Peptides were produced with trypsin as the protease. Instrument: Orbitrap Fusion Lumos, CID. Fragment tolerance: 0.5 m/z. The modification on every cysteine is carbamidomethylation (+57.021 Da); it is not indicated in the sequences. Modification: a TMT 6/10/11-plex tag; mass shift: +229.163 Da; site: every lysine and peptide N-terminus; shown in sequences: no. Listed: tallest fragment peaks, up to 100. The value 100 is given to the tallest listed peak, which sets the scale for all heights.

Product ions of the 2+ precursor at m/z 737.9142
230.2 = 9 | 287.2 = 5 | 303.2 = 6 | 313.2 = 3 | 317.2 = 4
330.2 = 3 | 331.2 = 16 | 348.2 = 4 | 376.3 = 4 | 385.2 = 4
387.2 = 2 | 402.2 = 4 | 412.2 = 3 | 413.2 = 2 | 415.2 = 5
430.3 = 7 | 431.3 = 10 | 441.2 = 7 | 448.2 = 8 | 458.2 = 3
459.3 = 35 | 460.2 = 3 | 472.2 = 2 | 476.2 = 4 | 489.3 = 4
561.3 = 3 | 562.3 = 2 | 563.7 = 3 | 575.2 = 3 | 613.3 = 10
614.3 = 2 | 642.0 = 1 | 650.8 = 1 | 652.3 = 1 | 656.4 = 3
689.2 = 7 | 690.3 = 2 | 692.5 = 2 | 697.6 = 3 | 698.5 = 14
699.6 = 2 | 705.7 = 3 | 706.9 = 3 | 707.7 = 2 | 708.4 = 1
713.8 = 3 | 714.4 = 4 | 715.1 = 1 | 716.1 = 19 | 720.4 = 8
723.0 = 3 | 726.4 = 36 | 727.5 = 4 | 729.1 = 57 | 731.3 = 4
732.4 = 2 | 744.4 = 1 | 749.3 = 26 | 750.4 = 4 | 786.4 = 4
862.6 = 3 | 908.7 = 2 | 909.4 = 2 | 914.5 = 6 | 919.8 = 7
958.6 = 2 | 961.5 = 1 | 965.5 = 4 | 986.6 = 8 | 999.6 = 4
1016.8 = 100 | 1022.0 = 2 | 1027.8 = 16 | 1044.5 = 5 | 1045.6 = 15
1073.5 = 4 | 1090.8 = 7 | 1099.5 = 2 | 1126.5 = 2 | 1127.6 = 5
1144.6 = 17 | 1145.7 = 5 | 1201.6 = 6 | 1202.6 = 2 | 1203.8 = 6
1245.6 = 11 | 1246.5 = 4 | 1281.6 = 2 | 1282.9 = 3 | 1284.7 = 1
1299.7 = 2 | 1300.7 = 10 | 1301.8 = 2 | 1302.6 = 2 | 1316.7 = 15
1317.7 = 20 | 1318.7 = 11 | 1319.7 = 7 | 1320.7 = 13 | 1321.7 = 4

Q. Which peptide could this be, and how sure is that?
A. TQPGLPYSQVR [99%]

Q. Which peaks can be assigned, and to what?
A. 303.2: a1, 331.2: b1, 385.2: y3-NH3, 402.2: y3, 431.3: a2, 441.2: b2-H2O, 459.3: b2, 489.3: y4, 613.3: b4, 614.3: b4 M+1, 698.5: a5, 726.4: b5, 727.5: b5 M+1, 729.1: p-H2O^2, 731.3: y6-H2O, 749.3: y6, 750.4: y6 M+1, 862.6: y7, 986.6: b7, 1016.8: y9, 1045.6: a8, 1073.5: b8, 1127.6: y10-NH3, 1144.6: y10, 1145.7: y10 M+1, 1201.6: b9, 1202.6: b9 M+1, 1300.7: b10, 1301.8: b10 M+1

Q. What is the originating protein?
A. Neutrophil cytosol factor 2 (NCF2, P19878), residues 366 to 376.

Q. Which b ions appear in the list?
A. b1, b2, b4, b5, b7, b8, b9 and b10.

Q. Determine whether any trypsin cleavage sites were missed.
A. None.

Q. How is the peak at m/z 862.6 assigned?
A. Peak m/z 862.6 -> y7: the last 7 residues (LPYSQVR), charge 1+.